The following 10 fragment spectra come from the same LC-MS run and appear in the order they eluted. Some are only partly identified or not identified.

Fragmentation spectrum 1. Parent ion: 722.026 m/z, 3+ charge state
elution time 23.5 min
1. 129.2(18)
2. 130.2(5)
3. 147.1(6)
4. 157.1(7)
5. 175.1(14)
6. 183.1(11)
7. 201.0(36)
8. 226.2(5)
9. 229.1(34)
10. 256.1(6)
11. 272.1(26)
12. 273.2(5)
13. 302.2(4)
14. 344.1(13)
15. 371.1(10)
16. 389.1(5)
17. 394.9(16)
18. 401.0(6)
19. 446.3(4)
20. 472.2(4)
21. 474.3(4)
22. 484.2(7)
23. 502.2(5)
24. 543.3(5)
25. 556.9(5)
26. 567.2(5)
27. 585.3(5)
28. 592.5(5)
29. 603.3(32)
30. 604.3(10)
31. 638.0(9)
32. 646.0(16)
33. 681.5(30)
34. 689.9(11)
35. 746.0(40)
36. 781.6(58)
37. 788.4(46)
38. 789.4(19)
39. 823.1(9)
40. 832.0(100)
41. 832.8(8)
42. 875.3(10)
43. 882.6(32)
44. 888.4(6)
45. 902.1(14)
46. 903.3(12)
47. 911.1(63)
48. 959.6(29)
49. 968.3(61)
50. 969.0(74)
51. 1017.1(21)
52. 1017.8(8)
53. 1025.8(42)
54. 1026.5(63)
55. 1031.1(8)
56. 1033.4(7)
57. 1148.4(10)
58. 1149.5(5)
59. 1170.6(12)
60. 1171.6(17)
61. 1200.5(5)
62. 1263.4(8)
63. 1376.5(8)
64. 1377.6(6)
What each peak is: y1 (175.1); y5 (603.3); y7 (788.4); y7++ (394.9); y11++ (638.0); y12++ (681.5); y13++ (746.0); y15++ (832.0); y16++ (882.6); y17++ (911.1); y18++ (968.3); y18+++ (646.0); y19++ (1026.5); b2 (229.1); b3 (344.1); b4 (401.0); b5 (502.2); b13 (1376.5); y1-H2O (157.1); y15-H2O++ (823.1); y17-H2O++ (902.1); y18-H2O++ (959.6); y19-H2O++ (1017.1); b5-H2O (484.2); a2 (201.0); a5 (474.3); y14++ or b15++ (781.6); y5 M+1 (604.3); y7 M+1 (789.4); b13 M+1 (1377.6)
Proposed peptide: LDDGTTAESTRNN(+0.98)GKPALFR
Probability: 0.95
Monoisotopic mass: 2163.0556 Da

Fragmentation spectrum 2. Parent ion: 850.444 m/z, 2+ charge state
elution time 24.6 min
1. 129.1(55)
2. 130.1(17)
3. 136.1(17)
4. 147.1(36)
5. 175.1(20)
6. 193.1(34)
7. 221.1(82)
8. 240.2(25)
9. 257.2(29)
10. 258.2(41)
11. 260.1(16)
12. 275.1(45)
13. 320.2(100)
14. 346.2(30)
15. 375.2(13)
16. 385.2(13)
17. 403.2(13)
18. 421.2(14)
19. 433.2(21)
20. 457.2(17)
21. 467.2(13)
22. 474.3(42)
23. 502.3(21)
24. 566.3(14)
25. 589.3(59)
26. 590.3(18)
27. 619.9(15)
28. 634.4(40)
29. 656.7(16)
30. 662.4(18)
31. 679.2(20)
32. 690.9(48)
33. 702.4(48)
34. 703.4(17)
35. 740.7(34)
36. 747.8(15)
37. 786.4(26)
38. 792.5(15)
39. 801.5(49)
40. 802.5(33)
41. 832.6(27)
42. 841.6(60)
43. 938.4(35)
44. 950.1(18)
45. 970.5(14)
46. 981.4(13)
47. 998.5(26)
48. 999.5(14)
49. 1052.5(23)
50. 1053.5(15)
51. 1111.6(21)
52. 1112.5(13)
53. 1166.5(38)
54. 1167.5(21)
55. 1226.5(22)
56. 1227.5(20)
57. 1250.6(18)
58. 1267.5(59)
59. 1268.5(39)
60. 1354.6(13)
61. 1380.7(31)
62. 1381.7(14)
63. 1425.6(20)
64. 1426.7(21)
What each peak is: y1 (147.1); y2 (275.1); y3 (346.2); y4 (474.3); y5 (589.3); y6 (702.4); y7 (801.5); y8 (938.4); y9 (1052.5); y10 (1166.5); y11 (1267.5); y11++ (634.4); y12 (1380.7); y12++ (690.9); y13++ (740.7); b2 (221.1); b3 (320.2); b4 (433.2); b9 (998.5); b10 (1111.6); b11 (1226.5); b12 (1354.6); b13 (1425.6); y1-H2O (129.1); y2-H2O (257.2); y2-NH3 (258.2); y4-NH3 (457.2); y11-NH3 (1250.6); b9-NH3 (981.4); a2 (193.1); a9 (970.5); prec-H2O++ (841.6); immonium Y (136.1); y5 M+1 (590.3); y6 M+1 (703.4); b9 M+1 (999.5); y9 M+1 (1053.5); b10 M+1 (1112.5); y10 M+1 (1167.5); b11 M+1 (1227.5); y11 M+1 (1268.5); y12 M+1 (1381.7); b13 M+1 (1426.7)
Proposed peptide: GYVLTNNHVIN(+0.98)QAQK
Probability: 0.98
Monoisotopic mass: 1698.8689 Da

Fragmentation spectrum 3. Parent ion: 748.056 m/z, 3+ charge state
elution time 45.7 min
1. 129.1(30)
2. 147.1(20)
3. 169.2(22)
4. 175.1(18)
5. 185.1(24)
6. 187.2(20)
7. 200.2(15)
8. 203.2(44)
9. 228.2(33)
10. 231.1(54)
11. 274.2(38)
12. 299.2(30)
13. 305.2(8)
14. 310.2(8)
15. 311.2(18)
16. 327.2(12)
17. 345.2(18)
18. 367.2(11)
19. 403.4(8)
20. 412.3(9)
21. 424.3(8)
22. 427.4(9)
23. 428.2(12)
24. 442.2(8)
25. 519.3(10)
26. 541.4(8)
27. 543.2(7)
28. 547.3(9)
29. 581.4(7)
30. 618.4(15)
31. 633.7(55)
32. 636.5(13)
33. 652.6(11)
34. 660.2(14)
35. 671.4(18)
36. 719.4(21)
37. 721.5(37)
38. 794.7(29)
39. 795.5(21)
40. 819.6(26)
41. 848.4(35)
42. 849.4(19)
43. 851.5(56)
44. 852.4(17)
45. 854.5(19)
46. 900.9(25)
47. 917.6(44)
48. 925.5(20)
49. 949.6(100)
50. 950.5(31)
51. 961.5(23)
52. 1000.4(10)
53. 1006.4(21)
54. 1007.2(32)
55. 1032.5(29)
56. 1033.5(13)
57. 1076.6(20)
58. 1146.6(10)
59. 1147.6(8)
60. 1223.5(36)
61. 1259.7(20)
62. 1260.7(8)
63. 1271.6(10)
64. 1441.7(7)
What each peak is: y1 (147.1); y8 (854.5); y12 (1271.6); y12++ (636.5); y14 (1441.7); y14++ (721.5); y15++ (794.7); y16++ (851.5); y17++ (900.9); y18++ (949.6); y18+++ (633.7); y19++ (1006.4); y19+++ (671.4); b2 (231.1); b3 (345.2); b4 (442.2); b5 (541.4); y1-H2O (129.1); y2-H2O (228.2); b3-H2O (327.2); b4-H2O (424.3); a2 (203.2)
Proposed peptide: TENPVIM(+15.99)GLSSQN(+0.98)GQLRGPVK
Probability: 0.90
Runners-up: TENPVIM(+15.99)GLSSQ(+0.98)NGQLRGPVK (prob. 0.05)
Too few site-determining ions to place the modification firmly.
Monoisotopic mass: 2241.1423 Da

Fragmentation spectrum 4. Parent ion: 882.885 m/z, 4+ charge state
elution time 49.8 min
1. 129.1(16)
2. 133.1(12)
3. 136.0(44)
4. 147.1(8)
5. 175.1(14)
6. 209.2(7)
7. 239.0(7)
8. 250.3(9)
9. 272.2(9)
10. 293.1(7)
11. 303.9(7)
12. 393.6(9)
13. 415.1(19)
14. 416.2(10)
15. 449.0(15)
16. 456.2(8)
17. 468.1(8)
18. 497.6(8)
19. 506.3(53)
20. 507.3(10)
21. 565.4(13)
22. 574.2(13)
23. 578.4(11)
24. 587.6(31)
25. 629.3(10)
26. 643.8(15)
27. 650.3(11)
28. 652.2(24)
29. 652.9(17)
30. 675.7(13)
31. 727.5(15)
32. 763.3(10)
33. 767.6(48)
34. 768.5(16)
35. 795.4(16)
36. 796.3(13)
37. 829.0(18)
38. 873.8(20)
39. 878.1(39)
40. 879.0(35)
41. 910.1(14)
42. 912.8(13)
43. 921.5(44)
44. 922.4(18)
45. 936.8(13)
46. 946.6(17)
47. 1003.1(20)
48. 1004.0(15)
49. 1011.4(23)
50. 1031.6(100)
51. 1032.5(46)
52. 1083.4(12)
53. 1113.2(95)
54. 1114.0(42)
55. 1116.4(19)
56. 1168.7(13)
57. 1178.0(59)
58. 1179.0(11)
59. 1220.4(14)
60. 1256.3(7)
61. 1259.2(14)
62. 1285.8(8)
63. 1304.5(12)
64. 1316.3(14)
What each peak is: y1 (175.1); y7 (795.4); y12++ (727.5); y16++ (921.5); y17++ (1003.1); y18++ (1031.6); y19++ (1113.2); y20++ (1178.0); y21++ (1259.2); y22++ (1316.3); b2 (239.0); b8 (1011.4); b8++ (506.3); b9++ (587.6); b15++ (936.8); b18++ (1116.4); y20-H2O++ (1168.7); immonium Y (136.0)
Proposed peptide: HTHDDYQNYEYGYSVSDRQQFVGEFTGER at M+1
Probability: 0.98
Monoisotopic mass: 3526.5087 Da

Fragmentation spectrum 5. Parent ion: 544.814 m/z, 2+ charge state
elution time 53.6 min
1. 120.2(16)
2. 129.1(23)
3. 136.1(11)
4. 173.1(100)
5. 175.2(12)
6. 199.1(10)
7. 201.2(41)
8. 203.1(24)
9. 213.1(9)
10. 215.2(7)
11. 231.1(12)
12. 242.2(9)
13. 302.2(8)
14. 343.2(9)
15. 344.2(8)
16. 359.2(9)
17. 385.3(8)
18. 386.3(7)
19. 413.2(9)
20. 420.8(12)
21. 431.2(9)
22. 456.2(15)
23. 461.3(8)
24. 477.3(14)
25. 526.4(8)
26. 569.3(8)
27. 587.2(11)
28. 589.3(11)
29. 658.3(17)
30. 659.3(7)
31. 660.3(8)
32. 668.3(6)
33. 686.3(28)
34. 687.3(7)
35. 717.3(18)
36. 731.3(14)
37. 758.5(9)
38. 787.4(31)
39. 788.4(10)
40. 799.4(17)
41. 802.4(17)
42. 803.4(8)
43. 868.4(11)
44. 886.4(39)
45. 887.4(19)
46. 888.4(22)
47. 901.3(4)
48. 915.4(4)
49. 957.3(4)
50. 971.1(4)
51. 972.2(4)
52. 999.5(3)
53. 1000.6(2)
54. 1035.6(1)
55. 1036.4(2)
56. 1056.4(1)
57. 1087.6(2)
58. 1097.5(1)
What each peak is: y2 (203.1); y6 (658.3); y7 (787.4); y8 (888.4); b2 (201.2); b4 (431.2); b8 (886.4); b9 (999.5); b4-H2O (413.2); b8-H2O (868.4); a2 (173.1); y6 M+1 (659.3); y7 M+1 (788.4); b8 M+1 (887.4); b9 M+1 (1000.6)
Proposed peptide: SLTEIKDVLA
Probability: 0.99
Monoisotopic mass: 1087.6125 Da

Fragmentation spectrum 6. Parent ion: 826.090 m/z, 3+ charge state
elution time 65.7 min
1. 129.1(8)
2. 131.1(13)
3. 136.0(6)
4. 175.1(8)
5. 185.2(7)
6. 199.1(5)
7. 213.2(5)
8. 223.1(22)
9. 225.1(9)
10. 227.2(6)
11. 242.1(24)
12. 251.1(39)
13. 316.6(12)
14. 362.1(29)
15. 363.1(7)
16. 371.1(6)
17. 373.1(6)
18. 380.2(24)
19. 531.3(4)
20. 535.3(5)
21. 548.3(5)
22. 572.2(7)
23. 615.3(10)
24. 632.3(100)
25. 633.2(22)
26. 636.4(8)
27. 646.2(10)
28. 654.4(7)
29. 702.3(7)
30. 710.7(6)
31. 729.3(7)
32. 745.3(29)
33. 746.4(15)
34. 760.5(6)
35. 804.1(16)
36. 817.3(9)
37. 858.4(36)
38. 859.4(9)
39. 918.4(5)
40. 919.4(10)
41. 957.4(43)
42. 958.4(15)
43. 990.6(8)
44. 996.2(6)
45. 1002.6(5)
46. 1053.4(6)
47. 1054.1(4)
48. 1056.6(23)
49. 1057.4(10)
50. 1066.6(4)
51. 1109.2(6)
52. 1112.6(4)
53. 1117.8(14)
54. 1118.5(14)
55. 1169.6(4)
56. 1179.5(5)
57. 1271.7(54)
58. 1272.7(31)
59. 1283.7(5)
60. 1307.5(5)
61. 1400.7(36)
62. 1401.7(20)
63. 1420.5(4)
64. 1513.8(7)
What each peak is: y1 (175.1); y5 (535.3); y6 (632.3); y6++ (316.6); y7 (745.3); y7++ (373.1); y8 (858.4); y9 (957.4); y10 (1056.6); y11 (1169.6); y12 (1283.7); y18++ (996.2); y19++ (1053.4); y20++ (1117.8); b2 (242.1); b3 (371.1); b6 (702.3); b11 (1307.5); b11++ (654.4); b12 (1420.5); b12++ (710.7); b13++ (760.5); y6 M+1 (633.2); y7 M+1 (746.4); y8 M+1 (859.4); y9 M+1 (958.4); y10 M+1 (1057.4)
Proposed peptide: LQEDESFTN(+0.98)KNIVVILPSSGER
Probability: 0.70
Runners-up: LQEDESFTNKN(+0.98)IVVILPSSGER (prob. 0.20)
Too few site-determining ions to place the modification firmly.

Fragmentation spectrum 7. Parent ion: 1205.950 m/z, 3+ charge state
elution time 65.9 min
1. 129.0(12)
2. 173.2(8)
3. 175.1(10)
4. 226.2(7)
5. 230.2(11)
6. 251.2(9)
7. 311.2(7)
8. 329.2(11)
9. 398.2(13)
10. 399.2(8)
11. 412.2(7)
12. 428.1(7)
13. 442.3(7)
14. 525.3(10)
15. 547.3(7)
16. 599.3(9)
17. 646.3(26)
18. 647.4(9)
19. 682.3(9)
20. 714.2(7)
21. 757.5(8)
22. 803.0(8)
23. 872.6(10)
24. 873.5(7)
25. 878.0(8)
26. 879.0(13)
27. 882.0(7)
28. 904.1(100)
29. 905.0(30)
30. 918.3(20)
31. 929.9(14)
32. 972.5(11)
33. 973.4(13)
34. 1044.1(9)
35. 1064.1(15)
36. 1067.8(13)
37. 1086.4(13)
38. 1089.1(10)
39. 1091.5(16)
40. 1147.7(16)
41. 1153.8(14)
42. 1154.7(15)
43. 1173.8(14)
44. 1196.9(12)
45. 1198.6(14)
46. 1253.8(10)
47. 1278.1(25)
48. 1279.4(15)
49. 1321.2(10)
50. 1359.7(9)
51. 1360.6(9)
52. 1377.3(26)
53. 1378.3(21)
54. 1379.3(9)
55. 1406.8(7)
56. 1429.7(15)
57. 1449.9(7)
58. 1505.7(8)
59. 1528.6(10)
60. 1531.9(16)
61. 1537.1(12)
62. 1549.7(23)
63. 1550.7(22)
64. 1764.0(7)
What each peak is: y1 (175.1); y5++ (251.2); y9 (972.5); y14++ (714.2); y18++ (904.1); y28++ (1406.8); y31++ (1537.1); b6-H2O (525.3); b12-H2O (1091.5); a2 (173.2); a3 (230.2); y15++ or y7-NH3 (757.5)
Proposed peptide: TVGTALSSSGM(+15.99)TSIATN(+0.98)NVPPVSSAAPKPTSWAAIAR
Probability: 0.15
Runners-up: TVGTALSSSGM(+15.99)TSIATNN(+0.98)VPPVSSAAPKPTSWAAIAR (prob. 0.15)
Too few site-determining ions to place the modification firmly.

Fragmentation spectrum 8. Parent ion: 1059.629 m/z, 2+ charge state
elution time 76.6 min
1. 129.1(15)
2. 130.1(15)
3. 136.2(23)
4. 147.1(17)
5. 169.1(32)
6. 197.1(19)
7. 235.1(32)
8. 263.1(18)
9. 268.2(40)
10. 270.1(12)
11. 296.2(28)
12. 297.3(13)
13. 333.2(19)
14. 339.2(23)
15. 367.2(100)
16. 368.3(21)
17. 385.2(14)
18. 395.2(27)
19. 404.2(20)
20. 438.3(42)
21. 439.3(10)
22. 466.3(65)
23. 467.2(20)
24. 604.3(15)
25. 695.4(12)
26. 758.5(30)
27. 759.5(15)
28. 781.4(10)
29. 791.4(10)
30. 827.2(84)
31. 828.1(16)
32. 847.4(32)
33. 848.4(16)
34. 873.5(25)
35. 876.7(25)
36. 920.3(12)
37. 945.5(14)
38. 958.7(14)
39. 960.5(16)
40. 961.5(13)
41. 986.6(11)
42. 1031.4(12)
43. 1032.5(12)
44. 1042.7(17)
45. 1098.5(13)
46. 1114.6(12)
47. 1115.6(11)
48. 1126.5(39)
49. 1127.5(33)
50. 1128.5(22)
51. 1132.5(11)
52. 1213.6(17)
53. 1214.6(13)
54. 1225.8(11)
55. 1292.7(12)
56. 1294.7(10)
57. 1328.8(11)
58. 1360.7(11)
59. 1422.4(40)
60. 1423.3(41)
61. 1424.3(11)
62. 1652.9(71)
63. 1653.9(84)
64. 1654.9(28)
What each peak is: y1 (147.1); y7 (758.5); y8 (873.5); y9 (986.6); y11 (1213.6); y12 (1328.8); y16 (1652.9); y16++ (827.2); y17++ (876.7); b2 (169.1); b3 (268.2); b4 (367.2); b5 (466.3); b12 (1132.5); b14 (1360.7); y1-H2O (129.1); a4 (339.2); a5 (438.3); y10 or b12-H2O (1114.6); b4 M+1 (368.3); b5 M+1 (467.2); y7 M+1 (759.5); y11 M+1 (1214.6); y16 M+1 (1653.9)
Proposed peptide: APVVVPAGVDVKIN(+0.98)GQVITIK
Probability: 0.90
Monoisotopic mass: 2117.2460 Da

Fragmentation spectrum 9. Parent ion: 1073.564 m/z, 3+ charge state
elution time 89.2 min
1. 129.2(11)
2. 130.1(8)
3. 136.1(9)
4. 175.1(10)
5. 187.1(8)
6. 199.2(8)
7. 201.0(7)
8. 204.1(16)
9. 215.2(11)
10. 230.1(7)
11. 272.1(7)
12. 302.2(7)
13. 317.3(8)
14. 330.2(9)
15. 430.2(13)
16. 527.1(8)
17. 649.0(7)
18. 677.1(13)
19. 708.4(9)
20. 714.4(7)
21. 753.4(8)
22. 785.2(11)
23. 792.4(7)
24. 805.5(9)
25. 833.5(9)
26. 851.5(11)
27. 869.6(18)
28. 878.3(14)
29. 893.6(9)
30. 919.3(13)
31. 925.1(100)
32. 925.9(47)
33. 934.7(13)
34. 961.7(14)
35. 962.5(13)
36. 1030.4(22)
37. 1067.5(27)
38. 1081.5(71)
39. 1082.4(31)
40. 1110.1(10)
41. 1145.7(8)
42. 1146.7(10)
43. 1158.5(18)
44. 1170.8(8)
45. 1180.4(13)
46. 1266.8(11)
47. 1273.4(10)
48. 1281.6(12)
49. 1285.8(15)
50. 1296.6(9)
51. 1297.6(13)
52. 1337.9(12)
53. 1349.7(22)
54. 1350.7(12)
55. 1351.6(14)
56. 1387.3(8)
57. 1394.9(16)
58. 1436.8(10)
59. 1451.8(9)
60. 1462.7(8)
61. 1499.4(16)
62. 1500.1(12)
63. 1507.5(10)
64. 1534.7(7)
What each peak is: y2 (204.1); y3 (317.3); y4 (430.2); y12 (1349.7); y13 (1462.7); y18++ (961.7); y19++ (1030.4); y25+++ (925.1); b2 (215.2); b3 (330.2); b12++ (677.1); b16++ (878.3); b17++ (934.7); b27++ (1507.5); a3 (302.2); b15-H2O++ or b23-H2O+++ (833.5); b10 or b21++ (1158.5); immonium Y (136.1); y12 M+1 (1350.7)
Proposed peptide: TIDDPRFSIIHGPFSALGEYVAERDLIGK at M+2
Probability: 0.90
Monoisotopic mass: 3215.6615 Da

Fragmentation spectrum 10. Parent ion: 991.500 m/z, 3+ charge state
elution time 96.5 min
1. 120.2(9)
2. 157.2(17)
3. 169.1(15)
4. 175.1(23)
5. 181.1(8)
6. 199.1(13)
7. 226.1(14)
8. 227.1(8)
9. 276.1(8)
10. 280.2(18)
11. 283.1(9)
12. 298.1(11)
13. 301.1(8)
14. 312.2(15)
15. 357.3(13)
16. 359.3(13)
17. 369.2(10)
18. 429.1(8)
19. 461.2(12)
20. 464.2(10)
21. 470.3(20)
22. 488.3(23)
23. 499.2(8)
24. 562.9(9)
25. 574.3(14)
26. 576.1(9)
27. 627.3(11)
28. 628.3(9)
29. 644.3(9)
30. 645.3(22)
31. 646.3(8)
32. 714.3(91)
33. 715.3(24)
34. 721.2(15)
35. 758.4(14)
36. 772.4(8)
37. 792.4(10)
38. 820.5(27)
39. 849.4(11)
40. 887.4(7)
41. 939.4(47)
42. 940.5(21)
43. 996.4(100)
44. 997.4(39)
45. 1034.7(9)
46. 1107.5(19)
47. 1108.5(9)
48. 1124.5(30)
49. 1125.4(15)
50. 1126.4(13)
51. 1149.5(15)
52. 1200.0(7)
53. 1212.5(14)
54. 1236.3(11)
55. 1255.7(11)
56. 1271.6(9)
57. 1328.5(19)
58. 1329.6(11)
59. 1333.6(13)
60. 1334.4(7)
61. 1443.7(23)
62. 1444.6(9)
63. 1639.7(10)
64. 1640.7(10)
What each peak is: y1 (175.1); y3 (359.3); y4 (488.3); y6 (714.3); y8 (939.4); y9 (996.4); y9++ (499.2); y10 (1124.5); y10++ (562.9); y11 (1271.6); y12 (1328.5); y13 (1443.7); y14++ (772.4); y15 (1639.7); y15++ (820.5); y19++ (1034.7); b6 (645.3); b7 (758.4); b12 (1333.6); y10-NH3 (1107.5); b5-H2O (464.2); b6-H2O (627.3); b8-H2O (887.4); y8++ or y4-H2O (470.3); immonium F (120.2); b6 M+1 (646.3); y6 M+1 (715.3); y8 M+1 (940.5); y9 M+1 (997.4); y10-NH3 M+1 (1108.5); y10 M+1 (1125.4); y12 M+1 (1329.6); b12 M+1 (1334.4); y13 M+1 (1444.6); y15 M+1 (1640.7)
Proposed peptide: AIPTVYLFQN(+0.98)GQPVDGFQGPQPEEAIR
Probability: 0.75
Runners-up: AIPTVYLFQNGQ(+0.98)PVDGFQGPQPEEAIR (prob. 0.15); AIPTVYLFQ(+0.98)NGQPVDGFQGPQPEEAIR (prob. 0.10)
Too few site-determining ions to place the modification firmly.

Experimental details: Protein cleavage by trypsin. Fragmentation was carried out by HCD, with Orbitrap Fusion as the instrument. Fragment m/z values are accurate only to about 0.5.